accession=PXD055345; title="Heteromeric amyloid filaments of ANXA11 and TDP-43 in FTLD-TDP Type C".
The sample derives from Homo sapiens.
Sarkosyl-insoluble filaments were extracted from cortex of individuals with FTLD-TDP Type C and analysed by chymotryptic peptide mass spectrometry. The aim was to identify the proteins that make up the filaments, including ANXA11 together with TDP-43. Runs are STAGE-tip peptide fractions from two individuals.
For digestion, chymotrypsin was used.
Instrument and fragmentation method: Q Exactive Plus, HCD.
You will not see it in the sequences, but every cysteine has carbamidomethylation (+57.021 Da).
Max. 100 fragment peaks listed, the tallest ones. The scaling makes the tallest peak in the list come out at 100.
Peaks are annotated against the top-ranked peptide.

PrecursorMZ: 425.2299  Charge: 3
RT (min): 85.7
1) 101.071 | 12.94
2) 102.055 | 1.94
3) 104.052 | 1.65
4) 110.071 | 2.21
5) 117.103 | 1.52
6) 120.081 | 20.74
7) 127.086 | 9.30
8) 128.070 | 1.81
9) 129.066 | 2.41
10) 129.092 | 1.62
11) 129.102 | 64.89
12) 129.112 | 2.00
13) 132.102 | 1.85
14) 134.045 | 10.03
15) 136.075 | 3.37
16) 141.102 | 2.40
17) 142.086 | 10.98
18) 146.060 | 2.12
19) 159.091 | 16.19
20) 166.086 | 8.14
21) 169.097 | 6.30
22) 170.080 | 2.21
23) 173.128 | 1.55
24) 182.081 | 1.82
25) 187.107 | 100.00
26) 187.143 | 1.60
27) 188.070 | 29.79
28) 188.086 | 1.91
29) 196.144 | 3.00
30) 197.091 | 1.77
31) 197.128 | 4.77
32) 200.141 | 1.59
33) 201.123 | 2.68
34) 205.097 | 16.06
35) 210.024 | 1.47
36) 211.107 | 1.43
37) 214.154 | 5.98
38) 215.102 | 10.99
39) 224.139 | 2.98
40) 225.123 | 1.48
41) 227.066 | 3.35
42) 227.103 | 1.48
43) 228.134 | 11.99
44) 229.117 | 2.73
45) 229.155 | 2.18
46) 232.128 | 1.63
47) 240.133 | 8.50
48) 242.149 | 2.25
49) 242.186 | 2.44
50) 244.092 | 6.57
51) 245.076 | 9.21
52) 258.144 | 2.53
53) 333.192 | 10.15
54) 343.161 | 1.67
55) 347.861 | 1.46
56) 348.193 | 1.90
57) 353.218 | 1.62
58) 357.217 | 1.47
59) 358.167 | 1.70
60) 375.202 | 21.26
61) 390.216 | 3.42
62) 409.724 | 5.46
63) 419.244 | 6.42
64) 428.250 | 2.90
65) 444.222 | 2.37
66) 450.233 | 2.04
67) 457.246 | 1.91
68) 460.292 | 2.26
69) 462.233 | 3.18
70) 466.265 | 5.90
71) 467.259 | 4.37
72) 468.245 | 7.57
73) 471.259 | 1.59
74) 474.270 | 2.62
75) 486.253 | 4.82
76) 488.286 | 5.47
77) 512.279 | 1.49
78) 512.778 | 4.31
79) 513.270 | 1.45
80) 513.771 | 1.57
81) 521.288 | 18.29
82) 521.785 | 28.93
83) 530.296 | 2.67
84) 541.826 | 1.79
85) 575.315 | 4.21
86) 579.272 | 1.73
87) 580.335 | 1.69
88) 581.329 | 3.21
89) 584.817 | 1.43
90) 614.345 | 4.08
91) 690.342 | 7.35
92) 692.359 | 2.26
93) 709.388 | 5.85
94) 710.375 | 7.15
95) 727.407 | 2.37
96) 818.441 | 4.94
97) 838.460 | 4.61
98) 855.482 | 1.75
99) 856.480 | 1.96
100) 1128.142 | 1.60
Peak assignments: 101.071: immonium Q, 102.055: immonium E, 159.091: immonium W, 187.107: a2, 197.091: b2-H2O, 205.097: y1, 215.102: b2, 333.192: y2, 343.161: b3, 409.724: y6^2, 444.222: y3-H2O, 462.233: y3, 466.265: y7^2, 486.253: int(KDLE), 521.288: y8-H2O^2, 521.785: y8-NH3^2, 530.296: y8^2, 575.315: y4, 690.342: y5, 818.441: y6
Match: DVQLKDLEKW
Reliability: very strong
Mods: none
Calculated mass: 1272.6714 Da
Precursor mass error: -2.8 ppm
Cleavages seen: 8 of 9
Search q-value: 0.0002
Protein's organism: Homo sapiens
Residues the ladder does not order: D1-V2